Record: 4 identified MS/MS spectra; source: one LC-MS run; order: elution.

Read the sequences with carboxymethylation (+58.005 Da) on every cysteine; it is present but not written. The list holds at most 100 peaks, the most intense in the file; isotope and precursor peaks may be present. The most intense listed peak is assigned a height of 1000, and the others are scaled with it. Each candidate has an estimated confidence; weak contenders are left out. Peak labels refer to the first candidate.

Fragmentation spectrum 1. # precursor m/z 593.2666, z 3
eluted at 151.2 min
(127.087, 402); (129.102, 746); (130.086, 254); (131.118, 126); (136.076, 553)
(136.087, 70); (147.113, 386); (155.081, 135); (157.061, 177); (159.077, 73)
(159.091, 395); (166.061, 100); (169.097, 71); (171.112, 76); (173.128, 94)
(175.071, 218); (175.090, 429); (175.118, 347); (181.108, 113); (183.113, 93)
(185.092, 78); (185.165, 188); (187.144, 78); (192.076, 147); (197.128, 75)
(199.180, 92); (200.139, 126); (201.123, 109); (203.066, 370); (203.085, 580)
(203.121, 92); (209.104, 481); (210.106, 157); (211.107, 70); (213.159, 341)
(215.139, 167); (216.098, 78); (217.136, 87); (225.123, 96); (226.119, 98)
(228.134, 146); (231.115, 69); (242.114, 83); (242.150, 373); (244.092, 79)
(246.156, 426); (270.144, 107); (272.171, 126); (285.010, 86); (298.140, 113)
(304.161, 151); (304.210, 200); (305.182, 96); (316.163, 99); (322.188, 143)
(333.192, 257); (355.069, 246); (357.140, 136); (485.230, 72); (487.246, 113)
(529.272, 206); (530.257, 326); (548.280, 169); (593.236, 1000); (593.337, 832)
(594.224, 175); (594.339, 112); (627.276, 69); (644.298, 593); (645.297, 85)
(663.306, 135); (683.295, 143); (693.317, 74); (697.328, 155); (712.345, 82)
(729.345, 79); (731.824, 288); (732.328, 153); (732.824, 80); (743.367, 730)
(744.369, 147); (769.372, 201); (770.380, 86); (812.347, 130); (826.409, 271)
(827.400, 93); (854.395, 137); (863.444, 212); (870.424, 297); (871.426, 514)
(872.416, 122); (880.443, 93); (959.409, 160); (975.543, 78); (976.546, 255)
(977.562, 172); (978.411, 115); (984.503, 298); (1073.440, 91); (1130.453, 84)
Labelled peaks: y1 147.113; y2 333.192; y5 548.280; y6 663.306; y9 978.411; y13 2+ 683.295; y14 2+ 731.824; b2 203.066; y1-H2O 129.102; y1-NH3 130.086; y2-NH3 316.163; b3-H2O 298.140; a2 175.071; Imm-W 159.091; y14 2+ isotope 732.328; y14 2+ 2nd isotope 732.824
Possible identities:
1. SDLPGSDKDAEDGSAWK (prob. 99%)
Likely interfering peptide: AMLQVNPEER [z=2] - y1 175.118; b2 203.085; y2 304.161; y4 530.257; y5 644.298; y6 743.367; y7 871.426; y8 984.503

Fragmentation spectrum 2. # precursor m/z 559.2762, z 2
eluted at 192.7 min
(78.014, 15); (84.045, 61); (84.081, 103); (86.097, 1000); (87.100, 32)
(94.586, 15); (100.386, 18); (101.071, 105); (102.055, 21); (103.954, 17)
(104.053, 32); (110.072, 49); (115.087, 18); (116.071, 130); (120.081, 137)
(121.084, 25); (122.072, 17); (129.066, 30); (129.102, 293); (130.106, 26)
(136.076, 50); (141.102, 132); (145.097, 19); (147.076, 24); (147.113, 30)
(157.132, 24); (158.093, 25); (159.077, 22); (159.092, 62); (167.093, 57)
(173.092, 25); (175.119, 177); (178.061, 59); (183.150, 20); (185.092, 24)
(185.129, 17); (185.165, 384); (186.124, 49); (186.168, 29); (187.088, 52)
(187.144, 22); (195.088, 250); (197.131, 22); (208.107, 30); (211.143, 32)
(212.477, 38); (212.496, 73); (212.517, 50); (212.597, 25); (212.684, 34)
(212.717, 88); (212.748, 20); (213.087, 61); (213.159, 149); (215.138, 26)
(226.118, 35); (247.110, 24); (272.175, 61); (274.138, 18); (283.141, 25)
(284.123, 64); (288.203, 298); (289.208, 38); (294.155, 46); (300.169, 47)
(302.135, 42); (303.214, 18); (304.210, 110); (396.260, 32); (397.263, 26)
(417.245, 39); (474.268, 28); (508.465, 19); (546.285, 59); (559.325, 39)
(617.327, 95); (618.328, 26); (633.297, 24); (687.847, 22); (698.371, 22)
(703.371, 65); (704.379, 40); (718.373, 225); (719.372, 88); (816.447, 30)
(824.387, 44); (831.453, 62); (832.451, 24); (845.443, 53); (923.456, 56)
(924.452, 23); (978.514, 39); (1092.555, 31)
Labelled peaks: y1 175.119; y2 288.203; y6 824.387; y7 923.456; b2 195.088; b3 294.155; y1-NH3 158.093; a2 167.093; Imm-L/I 86.097; Imm-H 110.072; Imm-F 120.081; Imm-L/I isotope 87.100; Imm-F isotope 121.084; y2 isotope 289.208; y7 isotope 924.452
Possible identities:
1. GHVCIFDIR (prob. 90%)
Likely interfering peptide: VLAGDKNFITAEELR [z=3] - b2 213.159; y3 417.245; y4 546.285; y5 617.327; y6 718.373; y7 831.453

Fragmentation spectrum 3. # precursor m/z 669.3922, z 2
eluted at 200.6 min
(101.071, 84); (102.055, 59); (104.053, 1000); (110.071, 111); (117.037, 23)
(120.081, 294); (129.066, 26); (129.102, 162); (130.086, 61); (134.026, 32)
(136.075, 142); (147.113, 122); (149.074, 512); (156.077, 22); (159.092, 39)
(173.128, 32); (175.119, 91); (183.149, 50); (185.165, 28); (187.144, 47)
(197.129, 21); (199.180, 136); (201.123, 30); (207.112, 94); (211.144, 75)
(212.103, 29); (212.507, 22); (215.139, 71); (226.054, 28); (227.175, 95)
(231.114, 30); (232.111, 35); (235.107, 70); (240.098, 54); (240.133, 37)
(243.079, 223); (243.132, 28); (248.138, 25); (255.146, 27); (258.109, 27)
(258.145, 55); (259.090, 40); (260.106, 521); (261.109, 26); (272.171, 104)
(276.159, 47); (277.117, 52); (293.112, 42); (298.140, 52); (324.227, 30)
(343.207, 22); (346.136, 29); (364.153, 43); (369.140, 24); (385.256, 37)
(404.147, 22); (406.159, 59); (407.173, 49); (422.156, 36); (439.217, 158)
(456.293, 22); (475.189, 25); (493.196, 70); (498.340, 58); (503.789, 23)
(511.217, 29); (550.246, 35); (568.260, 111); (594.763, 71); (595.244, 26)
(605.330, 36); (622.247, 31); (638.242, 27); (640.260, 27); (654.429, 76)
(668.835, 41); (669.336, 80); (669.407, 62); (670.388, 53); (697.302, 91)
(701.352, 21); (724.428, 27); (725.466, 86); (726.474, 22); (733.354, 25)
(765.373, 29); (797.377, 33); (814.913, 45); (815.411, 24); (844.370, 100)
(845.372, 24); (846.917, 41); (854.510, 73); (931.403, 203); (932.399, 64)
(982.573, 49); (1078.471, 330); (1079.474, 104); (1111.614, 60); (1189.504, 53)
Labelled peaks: y1 175.119; y2 272.171; y3 385.256; y4 498.340; y6 654.429; y7 725.466; y8 854.510; y9 982.573; y10 1111.614; b2 227.175; y2-NH3 255.146; a2 199.180; Imm-Q 101.071; Imm-E 102.055; y7 isotope 726.474
Possible identities:
1. ILEQEAGVLLPR (prob. 90%)
Likely interfering peptide: MQFSFEEYEK [z=2] - y1 147.113; b2 260.106; b3 407.173; y3 439.217; y4 568.260; y5 697.302; y6 844.370; y7 931.403; y8 1078.471

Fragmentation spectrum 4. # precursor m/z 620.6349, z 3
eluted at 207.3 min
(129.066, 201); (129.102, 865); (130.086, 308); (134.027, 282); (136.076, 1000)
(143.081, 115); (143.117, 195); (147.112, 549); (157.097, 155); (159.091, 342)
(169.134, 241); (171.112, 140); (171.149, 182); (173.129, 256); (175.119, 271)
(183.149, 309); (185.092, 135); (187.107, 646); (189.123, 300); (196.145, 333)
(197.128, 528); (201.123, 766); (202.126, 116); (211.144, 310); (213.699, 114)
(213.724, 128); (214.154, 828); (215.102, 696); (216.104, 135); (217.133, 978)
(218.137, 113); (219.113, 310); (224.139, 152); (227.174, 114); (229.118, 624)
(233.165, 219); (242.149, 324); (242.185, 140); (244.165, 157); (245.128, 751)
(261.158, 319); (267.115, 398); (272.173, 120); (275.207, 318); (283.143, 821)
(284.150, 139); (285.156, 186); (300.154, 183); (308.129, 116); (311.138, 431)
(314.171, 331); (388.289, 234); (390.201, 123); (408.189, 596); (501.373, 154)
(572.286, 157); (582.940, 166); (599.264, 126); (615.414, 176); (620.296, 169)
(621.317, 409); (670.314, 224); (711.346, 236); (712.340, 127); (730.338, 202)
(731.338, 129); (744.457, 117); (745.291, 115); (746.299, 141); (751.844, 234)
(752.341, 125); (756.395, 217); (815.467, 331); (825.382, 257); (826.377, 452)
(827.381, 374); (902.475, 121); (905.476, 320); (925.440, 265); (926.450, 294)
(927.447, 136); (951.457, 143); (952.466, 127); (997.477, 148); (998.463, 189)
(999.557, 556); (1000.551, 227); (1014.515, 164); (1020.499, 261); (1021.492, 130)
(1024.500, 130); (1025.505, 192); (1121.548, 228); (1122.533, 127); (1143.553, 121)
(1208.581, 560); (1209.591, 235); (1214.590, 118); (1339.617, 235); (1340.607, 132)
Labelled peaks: y1 147.112; y2 275.207; y3 388.289; y4 501.373; y5 615.414; y6 744.457; y7 905.476; y8 1020.499; y9 1121.548; y10 1208.581; y11 1339.617; y11 2+ 670.314; y12 2+ 751.844; y13 2+ 825.382; y14 3+ 582.940; b2 211.144; y1-H2O 129.102; y1-NH3 130.086; a2 183.149; PFY internal 408.189; Imm-Y 136.076; y12 2+ isotope 752.341; y10 isotope 1209.591
Possible identities:
1. IPFYMSTDCENLLKK (prob. 99%)
Likely interfering peptide: DVVVDLVCYR [z=2] - y1 175.119; b2 215.102; b3 314.171; y5 711.346; y6 826.377; y7 925.440

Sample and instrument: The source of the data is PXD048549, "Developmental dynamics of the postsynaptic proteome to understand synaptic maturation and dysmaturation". The study's record names Callithrix jacchus and Mus musculus. Postsynaptic density purified by differential and sucrose gradient centrifugation; reduction, carboxymethylation, desalting, trypsin digestion; nano-LC C18 250 min gradient on Q Exactive HF-X, positive mode, top-10 data-dependent acquisition, label-free quantification. Conditions of this sample: health: normal; time: adult; extract: postsynaptic density fraction. Enzyme used for proteolysis: trypsin. Run on Q Exactive HF-X, fragmented with HCD.